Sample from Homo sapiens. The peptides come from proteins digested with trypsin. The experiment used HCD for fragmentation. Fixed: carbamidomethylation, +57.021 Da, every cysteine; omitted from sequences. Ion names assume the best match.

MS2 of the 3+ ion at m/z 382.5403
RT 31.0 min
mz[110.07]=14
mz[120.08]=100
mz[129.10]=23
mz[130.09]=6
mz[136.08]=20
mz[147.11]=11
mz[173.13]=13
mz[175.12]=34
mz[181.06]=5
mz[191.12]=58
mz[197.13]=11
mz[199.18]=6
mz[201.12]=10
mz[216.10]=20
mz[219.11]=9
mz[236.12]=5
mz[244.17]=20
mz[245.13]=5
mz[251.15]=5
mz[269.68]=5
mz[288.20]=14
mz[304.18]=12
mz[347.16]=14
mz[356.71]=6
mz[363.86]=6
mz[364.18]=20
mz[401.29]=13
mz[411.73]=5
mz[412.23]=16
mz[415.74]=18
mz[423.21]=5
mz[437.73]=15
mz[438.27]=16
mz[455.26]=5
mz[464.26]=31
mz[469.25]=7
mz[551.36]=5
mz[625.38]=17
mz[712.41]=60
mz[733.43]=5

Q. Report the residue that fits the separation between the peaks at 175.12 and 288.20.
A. The distance between the peaks is 113.08, which fits the residue mass of leucine or isoleucine (L/I), 113.08.

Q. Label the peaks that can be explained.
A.
175.12: y1
288.20: y2
401.29: y3
269.68: y4(2+)
625.38: y5
712.41: y6
356.71: y6(2+)
464.26: y8(2+)
219.11: b2
411.73: y7-H2O(2+)
412.23: y7-NH3(2+)
191.12: a2
216.10: SQ internal
251.15: HL internal
110.07: immonium H
120.08: immonium F

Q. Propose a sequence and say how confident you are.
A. AFSQSSHLLR
Confidence: 0.99

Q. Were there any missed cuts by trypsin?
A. No site was missed.

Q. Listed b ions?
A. b2.